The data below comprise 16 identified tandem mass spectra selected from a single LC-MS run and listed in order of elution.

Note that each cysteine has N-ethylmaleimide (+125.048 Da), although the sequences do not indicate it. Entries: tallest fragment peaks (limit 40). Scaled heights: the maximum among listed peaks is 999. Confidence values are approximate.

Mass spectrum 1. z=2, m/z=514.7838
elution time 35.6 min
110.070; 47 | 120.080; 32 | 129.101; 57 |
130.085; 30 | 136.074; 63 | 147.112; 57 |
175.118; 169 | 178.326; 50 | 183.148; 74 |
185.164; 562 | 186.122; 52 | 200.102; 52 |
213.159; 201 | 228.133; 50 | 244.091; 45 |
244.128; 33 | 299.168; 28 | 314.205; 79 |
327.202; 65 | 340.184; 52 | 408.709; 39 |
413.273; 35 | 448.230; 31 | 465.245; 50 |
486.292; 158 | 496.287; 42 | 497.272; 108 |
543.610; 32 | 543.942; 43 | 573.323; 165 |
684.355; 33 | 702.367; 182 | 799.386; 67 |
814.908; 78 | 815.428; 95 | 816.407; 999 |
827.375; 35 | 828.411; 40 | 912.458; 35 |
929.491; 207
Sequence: VLNESPLEK [near certain, 99%]
Mods: none; Precursor error: -1.9 ppm; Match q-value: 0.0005; Residues the ladder does not order: P6-E8
Peak labels: 129.101 y1-H2O+, 130.085 y1-NH3+, 147.112 y1+, 185.164 a2+, 213.159 b2+, 228.133 int(LN), 244.091 int(NE), 327.202 b3+, 340.184 int(PLE), 408.709 y7++, 465.245 y8++, 486.292 y4+, 573.323 y5+, 684.355 y6-H2O+, 702.367 y6+, 799.386 y7-NH3+, 816.407 y7+, 912.458 y8-NH3+, 929.491 y8+

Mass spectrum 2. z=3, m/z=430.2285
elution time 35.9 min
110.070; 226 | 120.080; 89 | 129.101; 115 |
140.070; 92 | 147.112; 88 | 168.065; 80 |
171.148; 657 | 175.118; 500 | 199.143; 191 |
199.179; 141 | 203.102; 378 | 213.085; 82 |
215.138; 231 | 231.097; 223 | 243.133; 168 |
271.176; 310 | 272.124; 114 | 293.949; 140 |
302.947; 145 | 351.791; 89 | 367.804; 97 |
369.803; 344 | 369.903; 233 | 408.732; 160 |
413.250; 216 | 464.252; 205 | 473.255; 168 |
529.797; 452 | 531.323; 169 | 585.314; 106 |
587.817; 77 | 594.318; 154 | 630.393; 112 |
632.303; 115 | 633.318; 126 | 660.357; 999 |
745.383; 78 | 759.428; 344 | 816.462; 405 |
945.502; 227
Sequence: TEIEGEVLRDK [near certain, 99%]
Mods: none; Precursor error: -2.6 ppm; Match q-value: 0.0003; Residues the ladder does not order: L8-D10
Peak labels: 129.101 y1-H2O+, 147.112 y1+, 203.102 a2+, 213.085 b2-H2O+, 231.097 b2+, 408.732 y7++, 464.252 y8-H2O++, 473.255 y8++, 529.797 y9++, 531.323 y4+, 585.314 y10-H2O++, 594.318 y10++, 630.393 y5+, 759.428 y6+, 816.462 y7+, 945.502 y8+

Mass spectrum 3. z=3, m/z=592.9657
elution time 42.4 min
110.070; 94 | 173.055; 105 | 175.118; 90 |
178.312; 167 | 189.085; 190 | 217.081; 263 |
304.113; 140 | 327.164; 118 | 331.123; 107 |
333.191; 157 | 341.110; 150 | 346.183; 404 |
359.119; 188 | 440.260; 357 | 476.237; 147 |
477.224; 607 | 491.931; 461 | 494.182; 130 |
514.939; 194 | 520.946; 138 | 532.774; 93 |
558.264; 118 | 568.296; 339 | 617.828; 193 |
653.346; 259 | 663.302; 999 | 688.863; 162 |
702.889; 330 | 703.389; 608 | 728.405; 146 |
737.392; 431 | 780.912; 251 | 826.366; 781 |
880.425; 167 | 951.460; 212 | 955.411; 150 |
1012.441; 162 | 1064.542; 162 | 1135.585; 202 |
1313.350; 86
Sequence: SESPAAVALATDSHPPAR [near certain, 99%]
Mods: none; Precursor error: -2.8 ppm; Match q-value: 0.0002; Protein: BY PROTMAP: gi|647400084|emb|CDR45189.1| RHTO0S10e06480g1_1 [Rhodosporidium toruloides] (FGENESH: predicted gene_6.136, A0A0K3CEK7); Residues the ladder does not order: S1-E2, T11-H14, P15-A17
Peak labels: 110.070 imm. H, 175.118 y1+, 189.085 a2+, 217.081 b2+, 304.113 b3+, 327.164 int(SPAA), 440.260 y4+, 476.237 y9++, 491.931 y15+++, 532.774 y10++, 568.296 y11++, 617.828 y12++, 653.346 y13++, 688.863 y14++, 737.392 y15++, 780.912 y16++, 880.425 y8+, 951.460 y9+, 1064.542 y10+, 1135.585 y11+
Probable co-eluting peptide: GDGEYWMGNR (2+, m/z 592.74): 173.055 b2+, 346.183 y3+, 359.119 b4+, 477.224 y4+, 663.302 y5+, 826.366 y6+, 955.411 y7+

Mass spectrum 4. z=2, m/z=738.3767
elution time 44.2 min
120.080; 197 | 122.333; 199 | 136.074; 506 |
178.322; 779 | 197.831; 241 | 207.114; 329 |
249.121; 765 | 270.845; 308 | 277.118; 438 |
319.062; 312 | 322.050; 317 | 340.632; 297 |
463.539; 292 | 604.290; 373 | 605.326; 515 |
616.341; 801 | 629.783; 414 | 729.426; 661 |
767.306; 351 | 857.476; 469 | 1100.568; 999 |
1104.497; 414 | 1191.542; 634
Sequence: EFVDQQIAQQAAK [very likely, 90%]
Mods: none; Precursor error: -1.9 ppm; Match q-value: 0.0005; Residues the ladder does not order: E1-F2, D4-Q5, A8-K13
Peak labels: 120.080 imm. F, 249.121 a2+, 277.118 b2+, 616.341 y6+, 729.426 y7+, 857.476 y8+, 1100.568 y10+

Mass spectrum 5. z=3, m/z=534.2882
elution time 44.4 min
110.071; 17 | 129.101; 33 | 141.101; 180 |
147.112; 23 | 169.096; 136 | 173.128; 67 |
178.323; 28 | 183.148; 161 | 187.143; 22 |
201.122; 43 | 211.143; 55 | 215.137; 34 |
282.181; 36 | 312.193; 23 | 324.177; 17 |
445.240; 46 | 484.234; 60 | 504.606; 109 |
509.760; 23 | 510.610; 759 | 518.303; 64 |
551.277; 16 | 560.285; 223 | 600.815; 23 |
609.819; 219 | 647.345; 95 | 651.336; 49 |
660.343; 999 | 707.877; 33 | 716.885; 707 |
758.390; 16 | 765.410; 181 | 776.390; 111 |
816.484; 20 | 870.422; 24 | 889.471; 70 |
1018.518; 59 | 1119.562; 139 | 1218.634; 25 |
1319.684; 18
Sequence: APITVTELEESQRK [near certain, 99%]
Mods: none; Precursor error: -2.5 ppm; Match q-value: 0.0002; Residues the ladder does not order: S11-R13
Peak labels: 129.101 y1-H2O+, 141.101 a2+, 147.112 y1+, 169.096 b2+, 173.128 int(TV-CO), 183.148 int(PI-CO), 187.143 int(IT-CO), 201.122 int(TV), 211.143 int(PI), 215.137 int(IT), 282.181 b3+, 312.193 int(PIT), 324.177 y5++, 445.240 y7++, 509.760 y8++, 510.610 y13+++, 518.303 y4+, 551.277 y9-H2O++, 560.285 y9++, 600.815 y10-H2O++, 609.819 y10++, 647.345 y5+, 651.336 y11-H2O++, 660.343 y11++, 707.877 y12-H2O++, 716.885 y12++, 765.410 y13++, 776.390 y6+, 889.471 y7+, 1018.518 y8+, 1119.562 y9+, 1218.634 y10+, 1319.684 y11+

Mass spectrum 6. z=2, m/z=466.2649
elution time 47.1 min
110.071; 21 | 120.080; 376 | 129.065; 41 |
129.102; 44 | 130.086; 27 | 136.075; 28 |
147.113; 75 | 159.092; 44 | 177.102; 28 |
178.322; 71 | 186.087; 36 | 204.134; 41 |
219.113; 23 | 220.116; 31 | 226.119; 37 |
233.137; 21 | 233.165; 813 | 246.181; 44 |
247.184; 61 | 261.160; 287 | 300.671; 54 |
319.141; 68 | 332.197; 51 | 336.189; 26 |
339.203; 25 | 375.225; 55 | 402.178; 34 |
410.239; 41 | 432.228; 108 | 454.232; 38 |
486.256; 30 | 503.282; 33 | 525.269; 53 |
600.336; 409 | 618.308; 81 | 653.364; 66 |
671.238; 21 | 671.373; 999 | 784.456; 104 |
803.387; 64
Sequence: FIAPQLDK [near certain, 99%]
Mods: none; Precursor error: -2.4 ppm; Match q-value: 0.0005; Residues the ladder does not order: L6-D7
Peak labels: 120.080 imm. F, 129.102 y1-H2O+, 130.086 y1-NH3+, 147.113 y1+, 226.119 int(PQ), 233.165 a2+, 261.160 b2+, 300.671 y5++, 332.197 b3+, 336.189 y6++, 339.203 int(PQL), 375.225 y3+, 410.239 int(IAPQ), 454.232 int(PQLD), 486.256 y4-NH3+, 503.282 y4+, 600.336 y5+, 653.364 b6-NH3+, 671.373 y6+, 784.456 y7+

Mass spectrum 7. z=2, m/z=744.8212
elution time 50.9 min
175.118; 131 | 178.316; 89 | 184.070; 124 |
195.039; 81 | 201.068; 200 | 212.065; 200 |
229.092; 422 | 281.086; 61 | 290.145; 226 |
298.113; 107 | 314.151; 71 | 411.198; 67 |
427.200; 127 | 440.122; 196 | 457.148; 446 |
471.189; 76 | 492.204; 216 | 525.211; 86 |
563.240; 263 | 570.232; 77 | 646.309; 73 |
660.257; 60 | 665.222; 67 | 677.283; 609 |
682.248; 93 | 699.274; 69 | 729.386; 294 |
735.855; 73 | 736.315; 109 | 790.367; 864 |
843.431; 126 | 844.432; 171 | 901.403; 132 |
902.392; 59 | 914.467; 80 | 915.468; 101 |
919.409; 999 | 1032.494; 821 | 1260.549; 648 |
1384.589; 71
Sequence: NNCLELNASDDR [near certain, 99%]
Mods: only the fixed ones; Precursor error: -2.2 ppm; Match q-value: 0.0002; Residues the ladder does not order: S9-D10
Peak labels: 175.118 y1+, 212.065 b2-NH3+, 229.092 b2+, 290.145 y2+, 440.122 b3-NH3+, 457.148 b3+, 471.189 int(CLE), 492.204 y4+, 563.240 y5+, 570.232 b4+, 660.257 y6-NH3+, 677.283 y6+, 682.248 b5-NH3+, 699.274 b5+, 790.367 y7+, 901.403 y8-H2O+, 919.409 y8+, 1032.494 y9+, 1260.549 y10+

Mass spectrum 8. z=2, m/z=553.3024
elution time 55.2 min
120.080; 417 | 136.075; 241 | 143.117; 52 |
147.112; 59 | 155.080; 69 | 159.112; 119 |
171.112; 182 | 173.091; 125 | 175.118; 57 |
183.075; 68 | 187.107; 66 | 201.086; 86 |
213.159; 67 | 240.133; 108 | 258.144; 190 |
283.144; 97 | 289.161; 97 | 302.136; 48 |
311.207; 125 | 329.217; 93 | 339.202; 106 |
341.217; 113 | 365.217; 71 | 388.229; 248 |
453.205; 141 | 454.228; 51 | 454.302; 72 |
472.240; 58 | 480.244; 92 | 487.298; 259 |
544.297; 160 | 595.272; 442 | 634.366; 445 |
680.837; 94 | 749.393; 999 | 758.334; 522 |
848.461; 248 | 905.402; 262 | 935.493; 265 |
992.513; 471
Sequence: LGSVDFVVNR [near certain, 99%]
Mods: none; Precursor error: -2.3 ppm; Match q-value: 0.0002; Residues the ladder does not order: none
Peak labels: 120.080 imm. F, 143.117 a2+, 159.112 int(SV-CO), 171.112 b2+, 175.118 y1+, 187.107 int(SV), 240.133 b3-H2O+, 258.144 b3+, 289.161 y2+, 302.136 int(SVD), 339.202 b4-H2O+, 388.229 y3+, 454.228 b5-H2O+, 472.240 b5+, 487.298 y4+, 544.297 precursor-H2O++, 634.366 y5+, 749.393 y6+, 848.461 y7+, 935.493 y8+, 992.513 y9+
Probable co-eluting peptide: EAFYDDFAK (2+, m/z 553.24): 147.112 y1+, 201.086 b2+, 365.217 y3+, 480.244 y4+, 595.272 y5+, 758.334 y6+, 905.402 y7+

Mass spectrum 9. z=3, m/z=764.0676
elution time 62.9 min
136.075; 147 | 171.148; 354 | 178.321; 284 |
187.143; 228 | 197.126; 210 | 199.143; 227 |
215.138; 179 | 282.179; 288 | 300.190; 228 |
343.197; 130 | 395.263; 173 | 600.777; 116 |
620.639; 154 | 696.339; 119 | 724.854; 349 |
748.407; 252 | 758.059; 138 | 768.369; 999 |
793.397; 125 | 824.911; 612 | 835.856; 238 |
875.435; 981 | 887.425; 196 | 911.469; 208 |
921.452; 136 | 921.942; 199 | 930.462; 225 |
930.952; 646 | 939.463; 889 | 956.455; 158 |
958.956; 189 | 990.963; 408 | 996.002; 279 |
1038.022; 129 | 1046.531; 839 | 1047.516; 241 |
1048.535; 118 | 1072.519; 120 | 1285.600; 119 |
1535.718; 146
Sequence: VVTIQTISGTGANHYGGAFLQR [near certain, 99%]
Mods: none; Precursor error: -2.4 ppm; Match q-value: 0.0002; Residues the ladder does not order: T10-N13, G16-R22
Peak labels: 136.075 imm. Y, 171.148 a2+, 187.143 int(TI-CO), 197.126 int(TI-H2O), 199.143 b2+, 215.138 int(TI), 282.179 b3-H2O+, 300.190 b3+, 343.197 int(TIQ), 395.263 b4-H2O+, 696.339 y13++, 724.854 y14++, 748.407 y7+, 758.059 precursor-H2O+++, 768.369 y15++, 824.911 y16++, 875.435 y17++, 911.469 y8+, 930.462 y18-H2O++, 930.952 y18-NH3++, 939.463 y18++, 996.002 y19++, 1038.022 y20-NH3++, 1046.531 y20++, 1048.535 y9+, 1535.718 y15+

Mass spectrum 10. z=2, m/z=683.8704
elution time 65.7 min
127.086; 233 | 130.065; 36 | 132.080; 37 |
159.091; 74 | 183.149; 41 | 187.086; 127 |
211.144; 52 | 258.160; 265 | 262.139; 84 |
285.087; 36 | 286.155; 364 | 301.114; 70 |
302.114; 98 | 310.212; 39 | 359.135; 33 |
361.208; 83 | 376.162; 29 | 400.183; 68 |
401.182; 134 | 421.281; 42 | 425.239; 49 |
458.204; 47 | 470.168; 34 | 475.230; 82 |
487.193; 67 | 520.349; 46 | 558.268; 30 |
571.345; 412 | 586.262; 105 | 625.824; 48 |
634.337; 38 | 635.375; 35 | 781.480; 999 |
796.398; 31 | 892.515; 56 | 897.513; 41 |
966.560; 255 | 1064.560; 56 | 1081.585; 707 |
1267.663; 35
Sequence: VWDGQPLPIVDK [near certain, 99%]
Mods: none; Precursor error: -2.2 ppm; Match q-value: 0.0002; Residues the ladder does not order: P6-L7, P8-I9, D11-K12
Peak labels: 159.091 imm. W, 183.149 int(PL-CO), 211.144 int(PL), 258.160 a2+, 262.139 y2+, 286.155 b2+, 301.114 int(DGQ), 302.114 int(WD), 310.212 int(PIV), 359.135 int(WDG), 361.208 y3+, 401.182 b3+, 421.281 int(PLPI), 425.239 int(PIVD), 458.204 b4+, 487.193 int(WDGQ), 520.349 int(PLPIV), 558.268 a5+, 571.345 y5+, 586.262 b5+, 625.824 y11-NH3++, 634.337 y11++, 635.375 int(PLPIVD), 781.480 y7+, 796.398 b7+, 892.515 y8-NH3+, 966.560 y9+, 1064.560 y10-NH3+, 1081.585 y10+, 1267.663 y11+

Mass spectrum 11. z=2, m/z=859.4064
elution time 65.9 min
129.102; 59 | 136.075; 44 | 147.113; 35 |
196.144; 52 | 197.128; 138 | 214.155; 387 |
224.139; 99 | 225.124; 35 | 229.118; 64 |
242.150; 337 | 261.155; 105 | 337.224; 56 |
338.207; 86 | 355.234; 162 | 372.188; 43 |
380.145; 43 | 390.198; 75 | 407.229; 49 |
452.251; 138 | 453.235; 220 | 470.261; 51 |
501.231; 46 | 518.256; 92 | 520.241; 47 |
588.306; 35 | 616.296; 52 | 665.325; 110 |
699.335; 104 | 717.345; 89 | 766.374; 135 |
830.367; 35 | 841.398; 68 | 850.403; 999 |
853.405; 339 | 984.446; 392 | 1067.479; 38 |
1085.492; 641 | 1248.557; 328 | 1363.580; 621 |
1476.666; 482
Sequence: QLIDYTMSTFQENK [near certain, 99%]
Mods: none; Precursor error: -2.7 ppm; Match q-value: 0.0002; Residues the ladder does not order: Q1-L2
Peak labels: 129.102 y1-H2O+, 136.075 imm. Y, 147.113 y1+, 214.155 a2+, 224.139 b2-H2O+, 225.124 b2-NH3+, 229.118 int(ID), 242.150 b2+, 261.155 y2+, 337.224 b3-H2O+, 338.207 b3-NH3+, 355.234 b3+, 372.188 y3-H2O+, 380.145 int(DYT), 390.198 y3+, 452.251 b4-H2O+, 453.235 b4-NH3+, 470.261 b4+, 501.231 y4-NH3+, 518.256 y4+, 616.296 b5-NH3+, 665.325 y5+, 717.345 b6-NH3+, 766.374 y6+, 850.403 precursor-H2O++, 853.405 y7+, 984.446 y8+, 1067.479 y9-H2O+, 1085.492 y9+, 1248.557 y10+, 1363.580 y11+, 1476.666 y12+

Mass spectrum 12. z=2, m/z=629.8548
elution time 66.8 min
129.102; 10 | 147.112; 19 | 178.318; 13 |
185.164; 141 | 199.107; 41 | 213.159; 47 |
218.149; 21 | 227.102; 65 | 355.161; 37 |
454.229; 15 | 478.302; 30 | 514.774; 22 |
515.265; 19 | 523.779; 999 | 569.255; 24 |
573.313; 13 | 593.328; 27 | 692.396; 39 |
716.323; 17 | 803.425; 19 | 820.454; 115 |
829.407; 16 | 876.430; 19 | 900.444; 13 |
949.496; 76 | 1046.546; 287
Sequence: LVPEQVDFLAK [near certain, 99%]
Mods: none; Precursor error: -1.5 ppm; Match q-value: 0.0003; Residues the ladder does not order: F8-L9
Peak labels: 129.102 y1-H2O+, 147.112 y1+, 185.164 a2+, 199.107 int(PE-CO), 213.159 b2+, 218.149 y2+, 227.102 int(PE), 355.161 int(PEQ), 454.229 int(VPEQ), 478.302 y4+, 514.774 y9-H2O++, 515.265 y9-NH3++, 523.779 y9++, 569.255 int(PEQVD), 573.313 y10++, 593.328 y5+, 692.396 y6+, 716.323 int(PEQVDF), 803.425 y7-NH3+, 820.454 y7+, 949.496 y8+, 1046.546 y9+

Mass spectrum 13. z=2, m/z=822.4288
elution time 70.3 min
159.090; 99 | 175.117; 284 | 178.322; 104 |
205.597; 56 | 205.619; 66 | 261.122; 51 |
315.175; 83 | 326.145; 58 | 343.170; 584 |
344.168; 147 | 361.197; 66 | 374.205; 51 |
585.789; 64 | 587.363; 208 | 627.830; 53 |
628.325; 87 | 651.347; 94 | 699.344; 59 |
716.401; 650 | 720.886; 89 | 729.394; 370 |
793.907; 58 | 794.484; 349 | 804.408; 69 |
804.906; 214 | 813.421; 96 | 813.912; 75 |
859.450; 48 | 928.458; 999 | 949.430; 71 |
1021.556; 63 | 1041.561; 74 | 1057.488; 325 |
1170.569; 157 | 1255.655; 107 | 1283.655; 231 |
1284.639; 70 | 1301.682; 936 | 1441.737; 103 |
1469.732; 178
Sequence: GERPYLPDEILWR [near certain, 99%]
Mods: none; Precursor error: -2.2 ppm; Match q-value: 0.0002; Residues the ladder does not order: P4-Y5, L6-P7
Peak labels: 159.090 imm. W, 175.117 y1+, 261.122 int(PY), 315.175 a3+, 326.145 b3-NH3+, 343.170 b3+, 344.168 y2-NH3+, 361.197 y2+, 374.205 int(PYL), 585.789 b10++, 587.363 y4+, 651.347 y10++, 699.344 b6-NH3+, 716.401 y5+, 720.886 y11-NH3++, 729.394 y11++, 793.907 y12++, 813.421 b7+, 813.912 precursor-NH3++, 1041.561 y8+, 1057.488 b9+, 1170.569 b10+, 1255.655 a11+, 1283.655 b11+, 1301.682 y10+, 1441.737 a12+, 1469.732 b12+

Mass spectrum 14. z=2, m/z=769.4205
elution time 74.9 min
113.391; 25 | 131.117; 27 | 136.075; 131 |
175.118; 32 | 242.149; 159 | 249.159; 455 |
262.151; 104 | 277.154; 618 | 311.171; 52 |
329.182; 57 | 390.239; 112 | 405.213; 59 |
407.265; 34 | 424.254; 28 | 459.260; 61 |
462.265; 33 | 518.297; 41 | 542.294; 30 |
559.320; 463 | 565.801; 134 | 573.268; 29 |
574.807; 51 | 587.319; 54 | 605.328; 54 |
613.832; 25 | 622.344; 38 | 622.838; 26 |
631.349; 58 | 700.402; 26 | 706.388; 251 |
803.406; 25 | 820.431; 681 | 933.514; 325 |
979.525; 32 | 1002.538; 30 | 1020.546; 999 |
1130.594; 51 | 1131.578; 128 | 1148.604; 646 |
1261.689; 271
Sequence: LYIQSINFPTVSR [near certain, 99%]
Mods: none; Precursor error: -2.3 ppm; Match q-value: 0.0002; Residues the ladder does not order: L1-Y2, T10-V11
Peak labels: 136.075 imm. Y, 175.118 y1+, 242.149 int(IQ), 249.159 a2+, 262.151 y2+, 277.154 b2+, 311.171 int(IQS-H2O), 329.182 int(IQS), 390.239 b3+, 405.213 int(YIQ), 462.265 y4+, 518.297 b4+, 542.294 y5-NH3+, 559.320 y5+, 565.801 y10-H2O++, 574.807 y10++, 587.319 b5-H2O+, 605.328 b5+, 622.344 y11-H2O++, 622.838 y11-NH3++, 631.349 y11++, 700.402 b6-H2O+, 706.388 y6+, 803.406 y7-NH3+, 820.431 y7+, 933.514 y8+, 979.525 b8+, 1002.538 y9-H2O+, 1020.546 y9+, 1130.594 y10-H2O+, 1131.578 y10-NH3+, 1148.604 y10+, 1261.689 y11+

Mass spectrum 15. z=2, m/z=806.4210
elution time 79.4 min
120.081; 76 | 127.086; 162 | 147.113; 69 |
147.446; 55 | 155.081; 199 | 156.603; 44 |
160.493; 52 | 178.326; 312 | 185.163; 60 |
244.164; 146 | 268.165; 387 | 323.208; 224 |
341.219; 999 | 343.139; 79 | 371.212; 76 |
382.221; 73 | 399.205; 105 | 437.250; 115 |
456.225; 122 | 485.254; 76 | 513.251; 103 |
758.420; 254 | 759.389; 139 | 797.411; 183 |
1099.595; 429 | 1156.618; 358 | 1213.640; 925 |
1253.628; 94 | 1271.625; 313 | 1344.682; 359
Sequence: GPLMGGPMLGFGGVPPK [near certain, 99%]
Mods: none; Precursor error: -2.4 ppm; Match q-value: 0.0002; Protein: BY PROTMAP: gi|472582264|gb|EMS19960.1| SH3 domain protein [Rhodosporidium toruloides NP11] gi|647399630|emb|CDR44528.1| RHTO0S09e05622g1_1 [Rhodosporidium toruloides] (FGENESH: predicted gene_11.112, A0A0K3CMR4); Residues the ladder does not order: G1-P2, P7-L9, G10-V14
Peak labels: 120.081 imm. F, 127.086 a2+, 147.113 y1+, 155.081 b2+, 244.164 y2+, 268.165 b3+, 323.208 y3-H2O+, 341.219 y3+, 371.212 a4+, 399.205 b4+, 456.225 b5+, 485.254 a6+, 513.251 b6+, 758.420 y8+, 797.411 precursor-H2O++, 1099.595 y11+, 1156.618 y12+, 1213.640 y13+, 1271.625 b14+, 1344.682 y14+

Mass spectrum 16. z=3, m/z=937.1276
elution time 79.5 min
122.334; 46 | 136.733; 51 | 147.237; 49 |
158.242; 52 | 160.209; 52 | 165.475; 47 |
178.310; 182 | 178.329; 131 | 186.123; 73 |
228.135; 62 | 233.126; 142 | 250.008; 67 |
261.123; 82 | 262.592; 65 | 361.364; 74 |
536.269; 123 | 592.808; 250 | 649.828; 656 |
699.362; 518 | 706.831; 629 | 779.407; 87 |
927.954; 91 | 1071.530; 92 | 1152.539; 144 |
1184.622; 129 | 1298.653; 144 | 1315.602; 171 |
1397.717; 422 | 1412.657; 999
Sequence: KPGHFFLDELNVPYEDEGDYVVVK [very likely, 90%]
Mods: none; Precursor error: -1.3 ppm; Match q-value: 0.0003; Protein: Thiazole biosynthetic enzyme (FGENESH: predicted gene_9.38, A0A0K3CNT2); Residues the ladder does not order: K1-E9, E15-K24
Peak labels: 228.135 int(LN), 233.126 int(PY-CO), 261.123 int(PY), 536.269 b9++, 592.808 b10++, 649.828 b11++, 699.362 b12++, 706.831 y12++, 1071.530 b9+, 1152.539 y10+, 1298.653 b11+, 1315.602 y11+, 1397.717 b12+, 1412.657 y12+

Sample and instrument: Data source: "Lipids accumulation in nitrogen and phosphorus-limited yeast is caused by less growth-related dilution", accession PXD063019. Species in the dataset: Yarrowia lipolytica and Rhodotorula toruloides. Conditions of this sample: strain: IFO0880; material: cells; method: label-free data-dependent acquisition, Orbitrap Fusion Lumos. Cleavage enzyme: trypsin. Fragment ions were generated by HCD.